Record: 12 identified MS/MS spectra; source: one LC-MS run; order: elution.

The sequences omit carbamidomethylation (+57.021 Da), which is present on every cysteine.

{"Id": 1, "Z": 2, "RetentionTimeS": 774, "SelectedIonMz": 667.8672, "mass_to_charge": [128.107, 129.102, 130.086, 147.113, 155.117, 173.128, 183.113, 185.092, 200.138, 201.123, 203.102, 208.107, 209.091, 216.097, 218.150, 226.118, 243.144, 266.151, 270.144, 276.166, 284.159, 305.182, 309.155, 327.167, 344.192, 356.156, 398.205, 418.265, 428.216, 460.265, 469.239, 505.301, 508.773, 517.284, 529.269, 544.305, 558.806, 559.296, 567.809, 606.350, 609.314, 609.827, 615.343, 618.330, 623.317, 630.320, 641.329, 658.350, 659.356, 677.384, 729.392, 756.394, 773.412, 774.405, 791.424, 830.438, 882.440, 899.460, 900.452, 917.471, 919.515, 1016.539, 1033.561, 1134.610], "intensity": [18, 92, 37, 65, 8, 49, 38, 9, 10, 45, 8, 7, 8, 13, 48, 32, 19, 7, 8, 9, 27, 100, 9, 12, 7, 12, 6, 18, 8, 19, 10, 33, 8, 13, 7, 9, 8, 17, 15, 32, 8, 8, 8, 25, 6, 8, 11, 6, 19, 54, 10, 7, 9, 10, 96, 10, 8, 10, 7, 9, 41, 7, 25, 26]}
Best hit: VTTNKNATSISAK - secure, 99%
PTMs: none
Monoisotopic mass: 1333.7201 Da
Bonds covered: 12 of 12
Observed mass: 1333.720 Da
What each peak is: 129.102 is y(1)-H2O | 130.086 is y(1)-NH3 | 147.113 is y(1) | 173.128 is a(2) | 183.113 is b(2)-H2O | 185.092 is internal-TT-H2O | 200.138 is y(2)-H2O | 201.123 is b(2) | 203.102 is internal-TT | 216.097 is internal-TN | 218.150 is y(2) | 243.144 is internal-NK | 284.159 is b(3)-H2O | 305.182 is y(3) | 344.192 is internal-TNK | 398.205 is b(4)-H2O | 418.265 is y(4) | 460.265 is y(9)++ | 505.301 is y(5) | 508.773 is y(10)-NH3++ | 517.284 is y(10)++ | 544.305 is b(5) | 558.806 is y(11)-H2O++ | 559.296 is b(11)++ | 567.809 is y(11)++ | 606.350 is y(6) | 609.827 is y(12)-NH3++ | 618.330 is y(12)++ | 641.329 is b(6)-NH3 | 658.350 is b(6) | 659.356 is p-NH3++ | 677.384 is y(7) | 729.392 is b(7) | 773.412 is y(8)-H2O | 774.405 is y(8)-NH3 | 791.424 is y(8) | 830.438 is b(8) | 899.460 is b(9)-H2O | 900.452 is b(9)-NH3 | 917.471 is b(9) | 919.515 is y(9) | 1016.539 is y(10)-NH3 | 1033.561 is y(10) | 1134.610 is y(11)

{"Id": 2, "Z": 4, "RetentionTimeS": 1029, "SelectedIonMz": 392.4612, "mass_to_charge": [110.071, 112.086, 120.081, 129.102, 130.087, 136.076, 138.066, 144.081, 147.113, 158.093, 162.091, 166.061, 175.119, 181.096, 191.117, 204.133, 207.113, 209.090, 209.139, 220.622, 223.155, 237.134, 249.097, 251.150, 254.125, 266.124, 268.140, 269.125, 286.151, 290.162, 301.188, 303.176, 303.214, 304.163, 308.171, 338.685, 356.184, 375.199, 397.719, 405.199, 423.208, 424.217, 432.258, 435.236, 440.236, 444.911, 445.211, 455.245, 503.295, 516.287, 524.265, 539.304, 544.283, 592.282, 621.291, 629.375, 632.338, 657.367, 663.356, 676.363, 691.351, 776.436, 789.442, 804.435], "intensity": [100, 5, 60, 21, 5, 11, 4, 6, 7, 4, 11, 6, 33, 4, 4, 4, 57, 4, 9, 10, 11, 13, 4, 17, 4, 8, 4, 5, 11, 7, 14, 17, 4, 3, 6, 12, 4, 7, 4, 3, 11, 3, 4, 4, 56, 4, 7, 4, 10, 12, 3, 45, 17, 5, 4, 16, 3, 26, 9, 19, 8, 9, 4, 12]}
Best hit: SFNRSSVLHVHQR - secure, 99%
PTMs: none
Monoisotopic mass: 1565.8175 Da
Bonds covered: 8 of 12
Observed mass: 1565.816 Da
What each peak is: 110.071 is imm H | 112.086 is imm R-NH3 | 120.081 is imm F | 158.093 is y(1)-NH3 | 175.119 is y(1) | 207.113 is a(2) | 209.139 is internal-HV-CO | 220.622 is y(3)++ | 223.155 is internal-LH-CO | 237.134 is internal-HV | 251.150 is internal-LH | 266.124 is internal-HQ | 286.151 is y(2)-NH3 | 303.176 is y(2) | 338.685 is y(5)++ | 423.208 is y(3)-NH3 | 440.236 is y(3) | 444.911 is y(11)+++ | 445.211 is internal-NRSS | 539.304 is y(4) | 592.282 is b(5) | 676.363 is y(5) | 789.442 is y(6)

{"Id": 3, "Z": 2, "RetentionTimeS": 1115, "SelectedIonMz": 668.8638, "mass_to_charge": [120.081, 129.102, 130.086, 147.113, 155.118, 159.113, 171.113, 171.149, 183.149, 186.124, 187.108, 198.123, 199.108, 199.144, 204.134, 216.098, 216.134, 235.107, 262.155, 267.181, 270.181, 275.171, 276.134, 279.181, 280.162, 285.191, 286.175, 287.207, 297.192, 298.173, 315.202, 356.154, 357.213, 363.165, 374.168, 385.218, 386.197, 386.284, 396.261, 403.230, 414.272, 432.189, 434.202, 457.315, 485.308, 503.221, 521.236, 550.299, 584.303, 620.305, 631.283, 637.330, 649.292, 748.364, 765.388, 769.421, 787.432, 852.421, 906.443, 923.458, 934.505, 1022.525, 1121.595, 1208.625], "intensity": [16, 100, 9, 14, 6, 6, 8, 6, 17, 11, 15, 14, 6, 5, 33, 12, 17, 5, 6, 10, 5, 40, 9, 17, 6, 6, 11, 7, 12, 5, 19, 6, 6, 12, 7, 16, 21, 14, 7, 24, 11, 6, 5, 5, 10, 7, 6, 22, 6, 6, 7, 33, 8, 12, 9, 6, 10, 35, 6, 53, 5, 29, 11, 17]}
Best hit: KSVVASQSFQAGK - secure, 99%
PTMs: none
Monoisotopic mass: 1335.7147 Da
Bonds covered: 12 of 12
Observed mass: 1335.713 Da
What each peak is: 120.081 is imm F | 129.102 is y(1)-H2O | 130.086 is y(1)-NH3 | 147.113 is y(1) | 171.113 is internal-VA | 171.149 is internal-VV-CO | 186.124 is y(2)-H2O | 187.108 is y(2)-NH3 | 198.123 is b(2)-H2O | 199.108 is b(2)-NH3 | 199.144 is internal-VV | 204.134 is y(2) | 216.098 is internal-SQ | 216.134 is b(2) | 235.107 is internal-SF | 270.181 is internal-VVA | 275.171 is y(3) | 276.134 is internal-FQ | 286.175 is internal-SVV | 287.207 is a(3) | 297.192 is b(3)-H2O | 298.173 is b(3)-NH3 | 315.202 is b(3) | 357.213 is internal-SVVA | 363.165 is internal-QSF | 374.168 is internal-ASQS | 385.218 is b(8)-H2O++ | 396.261 is b(4)-H2O | 403.230 is y(4) | 414.272 is b(4) | 434.202 is internal-SFQA | 457.315 is a(5) | 485.308 is b(5) | 550.299 is y(5) | 620.305 is y(6)-NH3 | 637.330 is y(6) | 748.364 is y(7)-NH3 | 765.388 is y(7) | 769.421 is b(8)-H2O | 787.432 is b(8) | 852.421 is y(8) | 923.458 is y(9) | 934.505 is b(9) | 1022.525 is y(10) | 1121.595 is y(11) | 1208.625 is y(12)

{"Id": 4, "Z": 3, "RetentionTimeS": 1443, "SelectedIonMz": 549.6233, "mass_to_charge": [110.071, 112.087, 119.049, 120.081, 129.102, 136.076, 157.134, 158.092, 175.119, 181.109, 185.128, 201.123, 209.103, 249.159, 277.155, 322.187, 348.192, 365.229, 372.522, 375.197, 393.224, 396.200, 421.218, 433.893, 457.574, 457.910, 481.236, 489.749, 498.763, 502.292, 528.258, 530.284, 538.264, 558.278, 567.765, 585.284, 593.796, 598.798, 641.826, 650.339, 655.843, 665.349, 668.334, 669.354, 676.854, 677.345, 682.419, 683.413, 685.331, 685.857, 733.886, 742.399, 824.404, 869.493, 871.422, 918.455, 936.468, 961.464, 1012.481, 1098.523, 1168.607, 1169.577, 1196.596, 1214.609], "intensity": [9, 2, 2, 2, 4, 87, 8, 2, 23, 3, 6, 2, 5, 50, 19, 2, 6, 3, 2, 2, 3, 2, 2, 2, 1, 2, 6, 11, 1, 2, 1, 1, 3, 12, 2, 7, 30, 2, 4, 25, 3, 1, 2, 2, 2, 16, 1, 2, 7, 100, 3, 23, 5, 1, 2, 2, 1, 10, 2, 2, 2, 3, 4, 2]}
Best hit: YLAIAHHRFYAER - secure, 99%
PTMs: none
Monoisotopic mass: 1645.8477 Da
Bonds covered: 11 of 12
Observed mass: 1645.848 Da
What each peak is: 110.071 is imm H | 112.087 is imm R-NH3 | 120.081 is imm F | 136.076 is imm Y | 157.134 is internal-LA-CO | 158.092 is y(1)-NH3 | 175.119 is y(1) | 181.109 is internal-AH-CO | 185.128 is internal-LA | 209.103 is internal-AH | 249.159 is a(2) | 277.155 is b(2) | 322.187 is internal-IAH | 348.192 is b(3) | 375.197 is y(3) | 393.224 is internal-AIAH | 421.218 is y(6)++ | 433.893 is y(10)+++ | 457.574 is y(11)+++ | 457.910 is y(11)+++ isotope | 481.236 is y(7)-NH3++ | 489.749 is y(7)++ | 538.264 is y(4) | 558.278 is y(8)++ | 585.284 is y(9)-NH3++ | 593.796 is y(9)++ | 641.826 is y(10)-NH3++ | 650.339 is y(10)++ | 676.854 is y(11)-H2O++ | 677.345 is y(11)-NH3++ | 685.331 is y(5) | 685.857 is y(11)++ | 733.886 is y(12)-NH3++ | 742.399 is y(12)++ | 824.404 is y(6)-NH3 | 961.464 is y(7)-NH3 | 1098.523 is y(8)-NH3

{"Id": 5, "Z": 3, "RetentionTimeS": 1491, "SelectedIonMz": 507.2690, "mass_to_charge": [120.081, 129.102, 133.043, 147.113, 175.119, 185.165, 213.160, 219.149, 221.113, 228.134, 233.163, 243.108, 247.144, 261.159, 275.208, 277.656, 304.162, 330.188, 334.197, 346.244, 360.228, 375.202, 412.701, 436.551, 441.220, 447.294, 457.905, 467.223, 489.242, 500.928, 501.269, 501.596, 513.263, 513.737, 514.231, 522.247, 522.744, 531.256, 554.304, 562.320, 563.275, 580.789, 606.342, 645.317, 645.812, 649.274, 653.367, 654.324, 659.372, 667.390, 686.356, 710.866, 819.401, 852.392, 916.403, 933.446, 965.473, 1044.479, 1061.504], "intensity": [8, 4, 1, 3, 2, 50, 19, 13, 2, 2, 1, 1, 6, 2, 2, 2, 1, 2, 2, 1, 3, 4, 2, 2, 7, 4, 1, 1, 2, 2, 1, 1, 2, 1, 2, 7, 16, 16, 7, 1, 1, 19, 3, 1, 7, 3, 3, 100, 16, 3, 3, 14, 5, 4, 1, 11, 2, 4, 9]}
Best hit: VIFVQNCPDTAKK - secure, 99%
PTMs: only the fixed ones
Monoisotopic mass: 1518.7864 Da
Bonds covered: 12 of 12
Observed mass: 1518.785 Da
What each peak is: 120.081 is imm F | 129.102 is y(1)-H2O | 133.043 is imm C(cam) | 147.113 is y(1) | 185.165 is a(2) | 213.160 is b(2) | 219.149 is internal-FV-CO | 228.134 is internal-VQ | 233.163 is internal-IF-CO | 243.108 is internal-QN | 247.144 is internal-FV | 261.159 is internal-IF | 275.208 is y(2) | 330.188 is y(6)++ | 346.244 is y(3) | 360.228 is b(3) | 375.202 is internal-FVQ | 436.551 is y(11)+++ | 447.294 is y(4) | 467.223 is y(8)++ | 489.242 is internal-FVQN | 501.269 is p-H2O+++ | 501.596 is p-NH3+++ | 513.263 is internal-PDTAK | 522.247 is y(9)-H2O++ | 522.744 is y(9)-NH3++ | 531.256 is y(9)++ | 562.320 is y(5) | 580.789 is y(10)++ | 645.317 is y(11)-H2O++ | 645.812 is y(11)-NH3++ | 654.324 is y(11)++ | 659.372 is y(6) | 710.866 is y(12)++ | 819.401 is y(7) | 933.446 is y(8) | 1044.479 is y(9)-NH3 | 1061.504 is y(9)

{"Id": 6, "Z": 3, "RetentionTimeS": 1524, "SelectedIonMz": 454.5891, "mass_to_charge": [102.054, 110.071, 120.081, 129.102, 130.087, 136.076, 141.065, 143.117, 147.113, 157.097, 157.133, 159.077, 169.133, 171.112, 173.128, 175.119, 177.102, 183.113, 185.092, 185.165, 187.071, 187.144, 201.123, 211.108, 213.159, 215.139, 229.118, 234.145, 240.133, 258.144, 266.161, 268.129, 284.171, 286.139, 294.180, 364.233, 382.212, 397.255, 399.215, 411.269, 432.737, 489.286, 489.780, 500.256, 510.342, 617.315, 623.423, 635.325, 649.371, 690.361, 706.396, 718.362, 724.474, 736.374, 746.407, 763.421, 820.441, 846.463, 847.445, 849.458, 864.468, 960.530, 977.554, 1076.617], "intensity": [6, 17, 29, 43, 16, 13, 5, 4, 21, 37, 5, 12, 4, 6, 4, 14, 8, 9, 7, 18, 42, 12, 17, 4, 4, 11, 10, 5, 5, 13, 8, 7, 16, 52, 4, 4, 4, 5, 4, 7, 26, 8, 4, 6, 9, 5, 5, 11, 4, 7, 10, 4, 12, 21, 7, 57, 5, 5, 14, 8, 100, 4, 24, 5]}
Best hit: VGEVITGGQRAFK - secure, 99%
PTMs: none
Monoisotopic mass: 1360.7463 Da
Bonds covered: 10 of 12
Observed mass: 1360.745 Da
What each peak is: 102.054 is imm E | 120.081 is imm F | 129.102 is a(2) | 130.087 is y(1)-NH3 | 141.065 is internal-TG-H2O | 147.113 is y(1) | 157.097 is b(2) | 159.077 is internal-TG | 183.113 is y(3)++ | 185.165 is internal-VI-CO | 187.071 is internal-GE | 187.144 is internal-IT-CO | 201.123 is internal-EV-CO | 211.108 is internal-EV-H2O | 213.159 is internal-VI | 215.139 is internal-IT | 229.118 is internal-EV | 258.144 is a(3) | 268.129 is b(3)-H2O | 286.139 is b(3) | 294.180 is y(2) | 382.212 is y(7)++ | 432.737 is y(8)++ | 489.286 is y(9)++ | 649.371 is y(5) | 706.396 is y(6) | 763.421 is y(7) | 846.463 is y(8)-H2O | 847.445 is y(8)-NH3 | 864.468 is y(8) | 960.530 is y(9)-NH3 | 977.554 is y(9) | 1076.617 is y(10)

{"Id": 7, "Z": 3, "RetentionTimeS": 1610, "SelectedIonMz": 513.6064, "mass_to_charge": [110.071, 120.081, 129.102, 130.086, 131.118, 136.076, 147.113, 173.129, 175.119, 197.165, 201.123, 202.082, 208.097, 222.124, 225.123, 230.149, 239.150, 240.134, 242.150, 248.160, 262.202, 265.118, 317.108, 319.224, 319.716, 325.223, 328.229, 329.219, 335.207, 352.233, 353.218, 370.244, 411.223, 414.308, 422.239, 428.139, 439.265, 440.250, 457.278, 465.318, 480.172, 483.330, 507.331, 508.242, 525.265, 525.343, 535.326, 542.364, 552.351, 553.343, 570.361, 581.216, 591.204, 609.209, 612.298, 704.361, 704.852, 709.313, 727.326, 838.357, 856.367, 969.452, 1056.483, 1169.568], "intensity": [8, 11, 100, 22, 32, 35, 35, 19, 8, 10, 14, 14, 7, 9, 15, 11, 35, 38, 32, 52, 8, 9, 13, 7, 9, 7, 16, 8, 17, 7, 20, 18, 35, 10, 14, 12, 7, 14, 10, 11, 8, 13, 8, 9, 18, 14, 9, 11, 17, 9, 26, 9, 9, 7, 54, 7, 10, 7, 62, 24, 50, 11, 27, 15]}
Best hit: LQKLSIEDSNYTK - secure, 99%
PTMs: none
Monoisotopic mass: 1537.7988 Da
Bonds covered: 11 of 12
Observed mass: 1537.797 Da
What each peak is: 129.102 is y(1)-H2O | 130.086 is y(1)-NH3 | 136.076 is imm Y | 147.113 is y(1) | 173.129 is internal-LS-CO | 201.123 is internal-LS | 202.082 is internal-SN | 225.123 is b(2)-NH3 | 230.149 is y(2)-H2O | 242.150 is b(2) | 248.160 is y(2) | 265.118 is internal-YT | 317.108 is internal-DSN | 329.219 is internal-KLS | 352.233 is b(3)-H2O | 353.218 is b(3)-NH3 | 370.244 is b(3) | 411.223 is y(3) | 457.278 is internal-QKLS | 465.318 is b(4)-H2O | 480.172 is internal-DSNY | 483.330 is b(4) | 508.242 is y(4)-NH3 | 525.265 is y(4) | 542.364 is a(5) | 552.351 is b(5)-H2O | 570.361 is b(5) | 612.298 is y(5) | 704.361 is y(12)-H2O++ | 704.852 is y(12)-NH3++ | 709.313 is y(6)-H2O | 727.326 is y(6) | 838.357 is y(7)-H2O | 856.367 is y(7) | 969.452 is y(8) | 1056.483 is y(9) | 1169.568 is y(10)

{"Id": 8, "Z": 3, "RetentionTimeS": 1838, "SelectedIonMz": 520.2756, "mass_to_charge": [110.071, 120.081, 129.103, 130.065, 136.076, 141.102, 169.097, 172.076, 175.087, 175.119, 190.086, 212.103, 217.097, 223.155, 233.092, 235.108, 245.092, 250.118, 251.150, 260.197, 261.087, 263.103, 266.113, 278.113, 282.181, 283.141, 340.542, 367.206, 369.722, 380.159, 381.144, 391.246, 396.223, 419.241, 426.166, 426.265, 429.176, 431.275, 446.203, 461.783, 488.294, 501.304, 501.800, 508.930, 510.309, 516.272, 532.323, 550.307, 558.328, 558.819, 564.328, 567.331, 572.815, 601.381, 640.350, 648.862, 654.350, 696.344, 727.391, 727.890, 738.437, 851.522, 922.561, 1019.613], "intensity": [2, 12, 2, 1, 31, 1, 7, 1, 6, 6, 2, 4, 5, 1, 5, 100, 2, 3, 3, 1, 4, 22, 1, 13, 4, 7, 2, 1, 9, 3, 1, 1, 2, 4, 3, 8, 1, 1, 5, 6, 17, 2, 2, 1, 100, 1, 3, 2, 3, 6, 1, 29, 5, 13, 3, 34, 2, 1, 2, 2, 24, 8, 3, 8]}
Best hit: DFYNPAIHIGQKR - secure, 99%
PTMs: none
Monoisotopic mass: 1557.8052 Da
Bonds covered: 10 of 12
Observed mass: 1557.805 Da
What each peak is: 110.071 is imm H | 120.081 is imm F | 136.076 is imm Y | 141.102 is internal-PA-CO | 169.097 is internal-PA | 175.119 is y(1) | 212.103 is internal-NP | 223.155 is internal-IH-CO | 235.108 is a(2) | 245.092 is b(2)-H2O | 250.118 is internal-YN-CO | 251.150 is internal-IH | 263.103 is b(2) | 278.113 is internal-YN | 282.181 is internal-PAI | 283.141 is internal-NPA | 369.722 is y(6)++ | 396.223 is internal-NPAI | 419.241 is internal-PAIH | 426.166 is b(3) | 426.265 is y(7)++ | 431.275 is y(3) | 446.203 is internal-YNPA | 461.783 is y(8)++ | 488.294 is y(4) | 501.800 is y(9)-NH3++ | 510.309 is y(9)++ | 532.323 is internal-PAIHI | 558.819 is y(10)-NH3++ | 567.331 is y(10)++ | 601.381 is y(5) | 640.350 is y(11)-NH3++ | 648.862 is y(11)++ | 738.437 is y(6) | 851.522 is y(7) | 922.561 is y(8) | 1019.613 is y(9)

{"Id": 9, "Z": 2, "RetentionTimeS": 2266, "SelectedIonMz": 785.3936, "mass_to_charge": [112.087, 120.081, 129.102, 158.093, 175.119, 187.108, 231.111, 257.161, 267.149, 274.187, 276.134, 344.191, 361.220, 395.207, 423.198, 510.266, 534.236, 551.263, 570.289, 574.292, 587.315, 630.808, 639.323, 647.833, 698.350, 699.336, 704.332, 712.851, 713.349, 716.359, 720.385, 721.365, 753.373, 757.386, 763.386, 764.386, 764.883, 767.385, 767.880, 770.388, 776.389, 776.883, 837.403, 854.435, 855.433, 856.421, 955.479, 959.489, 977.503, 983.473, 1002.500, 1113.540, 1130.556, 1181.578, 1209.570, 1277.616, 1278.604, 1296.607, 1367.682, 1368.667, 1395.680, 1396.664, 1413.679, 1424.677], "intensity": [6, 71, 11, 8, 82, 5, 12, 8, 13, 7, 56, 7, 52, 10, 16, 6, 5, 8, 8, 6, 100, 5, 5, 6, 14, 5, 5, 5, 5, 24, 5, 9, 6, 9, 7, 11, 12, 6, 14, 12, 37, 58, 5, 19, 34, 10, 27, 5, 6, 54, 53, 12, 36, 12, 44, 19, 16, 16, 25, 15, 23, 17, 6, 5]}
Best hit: GAFFQFREPESVR - secure, 99%
PTMs: none
Monoisotopic mass: 1568.7736 Da
Bonds covered: 9 of 12
Observed mass: 1568.773 Da
What each peak is: 112.087 is imm R-NH3 | 120.081 is imm F | 158.093 is y(1)-NH3 | 175.119 is y(1) | 187.108 is internal-SV | 257.161 is y(2)-NH3 | 274.187 is y(2) | 276.134 is b(3) | 344.191 is y(3)-NH3 | 361.220 is y(3) | 395.207 is a(4) | 423.198 is b(4) | 510.266 is y(8)++ | 534.236 is b(5)-NH3 | 551.263 is b(5) | 570.289 is y(5)-NH3 | 574.292 is y(9)++ | 587.315 is y(5) | 639.323 is y(10)-NH3++ | 647.833 is y(10)++ | 698.350 is b(12)++ | 699.336 is y(6)-NH3 | 712.851 is y(11)-NH3++ | 713.349 is y(11)-NH3++ isotope | 716.359 is y(6) | 721.365 is y(11)++ | 776.389 is p-H2O++ | 776.883 is p-NH3++ | 837.403 is b(7)-NH3 | 854.435 is b(7) | 855.433 is y(7)-NH3 | 955.479 is a(8) | 983.473 is b(8) | 1002.500 is y(8)-NH3 | 1130.556 is y(9)-NH3 | 1181.578 is a(10) | 1209.570 is b(10) | 1277.616 is y(10)-NH3 | 1278.604 is b(11)-H2O | 1296.607 is b(11) | 1367.682 is a(12) | 1395.680 is b(12) | 1424.677 is y(11)-NH3

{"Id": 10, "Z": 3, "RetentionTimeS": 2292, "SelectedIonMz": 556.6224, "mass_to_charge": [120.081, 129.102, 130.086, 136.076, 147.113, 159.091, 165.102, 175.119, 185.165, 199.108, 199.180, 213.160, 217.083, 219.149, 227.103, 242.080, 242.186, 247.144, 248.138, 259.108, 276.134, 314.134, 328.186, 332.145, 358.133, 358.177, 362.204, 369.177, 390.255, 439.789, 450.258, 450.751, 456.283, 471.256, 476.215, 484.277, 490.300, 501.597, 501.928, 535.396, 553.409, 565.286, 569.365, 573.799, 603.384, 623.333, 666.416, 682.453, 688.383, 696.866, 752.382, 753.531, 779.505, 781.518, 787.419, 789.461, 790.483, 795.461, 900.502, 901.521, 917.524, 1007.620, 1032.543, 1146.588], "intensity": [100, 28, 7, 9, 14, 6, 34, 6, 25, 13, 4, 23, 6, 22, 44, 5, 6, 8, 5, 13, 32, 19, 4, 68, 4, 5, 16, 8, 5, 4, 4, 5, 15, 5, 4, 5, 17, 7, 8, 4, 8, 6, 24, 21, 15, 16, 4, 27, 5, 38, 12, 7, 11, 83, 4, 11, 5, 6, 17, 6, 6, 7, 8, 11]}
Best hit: FQFVNDQWIKSQK - secure, 99%
PTMs: none
Monoisotopic mass: 1666.8467 Da
Bonds covered: 10 of 12
Observed mass: 1666.845 Da
What each peak is: 120.081 is imm F | 129.102 is y(1)-H2O | 130.086 is y(1)-NH3 | 147.113 is y(1) | 159.091 is imm W | 248.138 is a(2) | 259.108 is b(2)-NH3 | 276.134 is b(2) | 358.133 is internal-NDQ | 362.204 is y(3) | 450.258 is y(7)-H2O++ | 450.751 is y(7)-NH3++ | 476.215 is internal-FVND | 490.300 is y(4) | 565.286 is y(9)-NH3++ | 573.799 is y(9)++ | 603.384 is y(5) | 623.333 is y(10)++ | 696.866 is y(11)++ | 789.461 is y(6) | 900.502 is y(7)-NH3 | 917.524 is y(7) | 1032.543 is y(8) | 1146.588 is y(9)

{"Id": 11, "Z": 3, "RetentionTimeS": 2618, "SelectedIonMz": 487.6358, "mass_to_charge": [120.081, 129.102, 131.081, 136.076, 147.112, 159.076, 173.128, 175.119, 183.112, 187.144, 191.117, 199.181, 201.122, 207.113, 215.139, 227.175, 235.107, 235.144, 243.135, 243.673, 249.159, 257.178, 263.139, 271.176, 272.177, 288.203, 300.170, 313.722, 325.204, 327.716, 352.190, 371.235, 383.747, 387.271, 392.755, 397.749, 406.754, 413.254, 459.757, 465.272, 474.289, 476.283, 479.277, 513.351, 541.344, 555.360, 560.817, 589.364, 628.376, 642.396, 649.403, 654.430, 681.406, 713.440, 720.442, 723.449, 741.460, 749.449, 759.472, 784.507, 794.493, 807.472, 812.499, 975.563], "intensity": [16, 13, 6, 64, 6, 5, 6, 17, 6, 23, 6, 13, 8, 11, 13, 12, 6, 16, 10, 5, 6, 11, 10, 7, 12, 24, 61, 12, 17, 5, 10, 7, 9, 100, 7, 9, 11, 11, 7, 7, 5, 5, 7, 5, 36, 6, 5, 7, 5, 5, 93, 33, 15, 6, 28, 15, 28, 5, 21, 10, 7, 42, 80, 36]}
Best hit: VARTILSAYVVLR - secure, 99%
PTMs: none
Monoisotopic mass: 1459.8875 Da
Bonds covered: 8 of 12
Observed mass: 1459.886 Da
What each peak is: 131.081 is internal-SA-CO | 136.076 is imm Y | 159.076 is internal-SA | 173.128 is internal-LS-CO | 175.119 is y(1) | 183.112 is internal-LS-H2O | 187.144 is internal-TI-CO | 199.181 is internal-IL-CO | 201.122 is internal-LS | 207.113 is internal-AY-CO | 215.139 is internal-TI | 227.175 is internal-IL | 235.107 is internal-AY | 235.144 is internal-YV-CO | 243.673 is y(4)++ | 263.139 is internal-YV | 271.176 is b(5)++ | 288.203 is y(2) | 325.204 is y(5)++ | 327.716 is b(6)++ | 371.235 is b(7)++ | 387.271 is y(3) | 397.749 is b(8)-H2O++ | 406.754 is b(8)++ | 479.277 is b(9)-H2O++ | 513.351 is a(5) | 541.344 is b(5) | 649.403 is y(5) | 654.430 is b(6) | 720.442 is y(6) | 723.449 is b(7)-H2O | 741.460 is b(7) | 784.507 is a(8) | 794.493 is b(8)-H2O | 807.472 is y(7) | 812.499 is b(8) | 975.563 is b(9)

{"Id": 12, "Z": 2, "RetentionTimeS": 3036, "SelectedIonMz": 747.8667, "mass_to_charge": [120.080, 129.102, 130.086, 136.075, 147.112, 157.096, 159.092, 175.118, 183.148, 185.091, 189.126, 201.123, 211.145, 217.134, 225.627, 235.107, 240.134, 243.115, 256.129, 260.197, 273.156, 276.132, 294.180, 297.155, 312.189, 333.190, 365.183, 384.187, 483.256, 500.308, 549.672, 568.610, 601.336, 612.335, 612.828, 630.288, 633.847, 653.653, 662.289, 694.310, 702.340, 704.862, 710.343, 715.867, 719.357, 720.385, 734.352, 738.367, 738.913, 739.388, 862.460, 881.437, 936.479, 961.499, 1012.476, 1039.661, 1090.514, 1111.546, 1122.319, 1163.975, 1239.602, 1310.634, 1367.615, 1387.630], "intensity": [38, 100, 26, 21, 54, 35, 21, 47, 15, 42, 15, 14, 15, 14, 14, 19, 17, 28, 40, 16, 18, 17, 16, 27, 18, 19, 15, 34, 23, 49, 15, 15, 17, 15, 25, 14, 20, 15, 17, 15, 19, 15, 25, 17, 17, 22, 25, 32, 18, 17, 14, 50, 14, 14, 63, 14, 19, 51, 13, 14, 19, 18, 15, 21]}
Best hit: SPAQVMFQCLWK - secure, 99%
PTMs: only the fixed ones
Monoisotopic mass: 1493.7159 Da
Bonds covered: 8 of 11
Observed mass: 1493.719 Da
What each peak is: 120.080 is imm F | 129.102 is y(1)-H2O | 130.086 is y(1)-NH3 | 147.112 is y(1) | 157.096 is a(2) | 159.092 is imm W | 185.091 is b(2) | 256.129 is b(3) | 297.155 is internal-PAQ | 333.190 is y(2) | 384.187 is b(4) | 483.256 is b(5) | 734.352 is y(5) | 881.437 is y(6) | 1012.476 is y(7) | 1111.546 is y(8) | 1239.602 is y(9) | 1310.634 is y(10)

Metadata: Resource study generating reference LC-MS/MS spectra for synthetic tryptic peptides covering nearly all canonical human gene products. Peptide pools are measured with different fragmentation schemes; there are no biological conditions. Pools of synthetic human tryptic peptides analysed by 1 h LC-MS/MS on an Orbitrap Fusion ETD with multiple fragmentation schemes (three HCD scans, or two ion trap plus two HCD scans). Fragmentation method: HCD. The peptides are synthetic standards.